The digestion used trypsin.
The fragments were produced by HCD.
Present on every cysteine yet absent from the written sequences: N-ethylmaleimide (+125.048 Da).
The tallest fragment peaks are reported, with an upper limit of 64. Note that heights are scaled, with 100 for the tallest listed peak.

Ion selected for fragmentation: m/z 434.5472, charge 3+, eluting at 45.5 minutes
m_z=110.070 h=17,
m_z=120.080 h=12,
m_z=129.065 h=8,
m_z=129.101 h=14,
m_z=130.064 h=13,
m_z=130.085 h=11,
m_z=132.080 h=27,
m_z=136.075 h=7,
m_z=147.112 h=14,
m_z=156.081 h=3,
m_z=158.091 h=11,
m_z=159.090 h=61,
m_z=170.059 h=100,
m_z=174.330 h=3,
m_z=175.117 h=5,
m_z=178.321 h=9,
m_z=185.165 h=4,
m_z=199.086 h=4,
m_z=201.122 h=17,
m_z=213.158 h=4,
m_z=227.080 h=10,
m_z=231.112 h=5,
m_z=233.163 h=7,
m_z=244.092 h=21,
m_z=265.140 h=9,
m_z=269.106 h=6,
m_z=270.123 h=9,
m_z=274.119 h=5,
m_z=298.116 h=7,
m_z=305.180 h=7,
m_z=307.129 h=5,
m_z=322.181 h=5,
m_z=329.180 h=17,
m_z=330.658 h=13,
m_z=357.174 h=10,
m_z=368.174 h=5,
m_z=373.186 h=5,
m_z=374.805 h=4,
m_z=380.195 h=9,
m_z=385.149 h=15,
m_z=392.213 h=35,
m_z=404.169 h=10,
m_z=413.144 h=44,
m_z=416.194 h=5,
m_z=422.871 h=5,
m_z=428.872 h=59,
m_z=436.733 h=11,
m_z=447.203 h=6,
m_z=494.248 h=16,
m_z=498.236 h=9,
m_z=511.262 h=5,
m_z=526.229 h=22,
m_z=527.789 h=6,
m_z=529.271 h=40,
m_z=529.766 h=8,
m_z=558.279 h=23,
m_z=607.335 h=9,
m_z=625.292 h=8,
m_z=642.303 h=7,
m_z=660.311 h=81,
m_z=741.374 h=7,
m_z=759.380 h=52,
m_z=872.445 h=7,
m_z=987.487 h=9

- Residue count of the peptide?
  A total of 12 residues.

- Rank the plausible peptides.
  WGADIVMHSGTK
Probability: 99%

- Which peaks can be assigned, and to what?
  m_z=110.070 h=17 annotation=imm H,
m_z=120.080 h=12 annotation=unknown,
m_z=129.065 h=8 annotation=GA internal,
m_z=129.101 h=14 annotation=y1-H2O,
m_z=130.064 h=13 annotation=unknown,
m_z=130.085 h=11 annotation=y1-NH3,
m_z=132.080 h=27 annotation=unknown,
m_z=136.075 h=7 annotation=unknown,
m_z=147.112 h=14 annotation=y1,
m_z=156.081 h=3 annotation=unknown,
m_z=158.091 h=11 annotation=unknown,
m_z=159.090 h=61 annotation=imm W,
m_z=170.059 h=100 annotation=unknown,
m_z=174.330 h=3 annotation=unknown,
m_z=175.117 h=5 annotation=unknown,
m_z=178.321 h=9 annotation=unknown,
m_z=185.165 h=4 annotation=IV-CO internal,
m_z=199.086 h=4 annotation=unknown,
m_z=201.122 h=17 annotation=unknown,
m_z=213.158 h=4 annotation=IV internal,
m_z=227.080 h=10 annotation=unknown,
m_z=231.112 h=5 annotation=unknown,
m_z=233.163 h=7 annotation=unknown,
m_z=244.092 h=21 annotation=GAD internal,
m_z=265.140 h=9 annotation=y5^2,
m_z=269.106 h=6 annotation=MH internal,
m_z=270.123 h=9 annotation=unknown,
m_z=274.119 h=5 annotation=unknown,
m_z=298.116 h=7 annotation=unknown,
m_z=305.180 h=7 annotation=y3,
m_z=307.129 h=5 annotation=unknown,
m_z=322.181 h=5 annotation=unknown,
m_z=329.180 h=17 annotation=unknown,
m_z=330.658 h=13 annotation=y6^2,
m_z=357.174 h=10 annotation=GADI internal,
m_z=368.174 h=5 annotation=VMH internal,
m_z=373.186 h=5 annotation=unknown,
m_z=374.805 h=4 annotation=unknown,
m_z=380.195 h=9 annotation=y7^2,
m_z=385.149 h=15 annotation=unknown,
m_z=392.213 h=35 annotation=y4,
m_z=404.169 h=10 annotation=unknown,
m_z=413.144 h=44 annotation=unknown,
m_z=416.194 h=5 annotation=unknown,
m_z=422.871 h=5 annotation=unknown,
m_z=428.872 h=59 annotation=precursor-NH3^3,
m_z=436.733 h=11 annotation=y8^2,
m_z=447.203 h=6 annotation=unknown,
m_z=494.248 h=16 annotation=y9^2,
m_z=498.236 h=9 annotation=unknown,
m_z=511.262 h=5 annotation=y5-H2O,
m_z=526.229 h=22 annotation=unknown,
m_z=527.789 h=6 annotation=unknown,
m_z=529.271 h=40 annotation=y5,
m_z=529.766 h=8 annotation=y10^2,
m_z=558.279 h=23 annotation=y11^2,
m_z=607.335 h=9 annotation=unknown,
m_z=625.292 h=8 annotation=unknown,
m_z=642.303 h=7 annotation=y6-H2O,
m_z=660.311 h=81 annotation=y6,
m_z=741.374 h=7 annotation=y7-H2O,
m_z=759.380 h=52 annotation=y7,
m_z=872.445 h=7 annotation=unknown,
m_z=987.487 h=9 annotation=y9

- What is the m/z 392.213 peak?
  The signal at m/z 392.213 is annotated y4: the last 4 residues (SGTK), charge 1+.

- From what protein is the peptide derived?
  Cystathionine gamma-synthase (Rt10032_c01g0517, A0A511K846, Rhodotorula toruloides), residues 198 to 209 (not unique: other genes encoding it, 4).

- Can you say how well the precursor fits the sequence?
  theoretical_mz=434.5484; error=-2.8 ppm.

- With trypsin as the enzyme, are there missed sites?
  None were missed.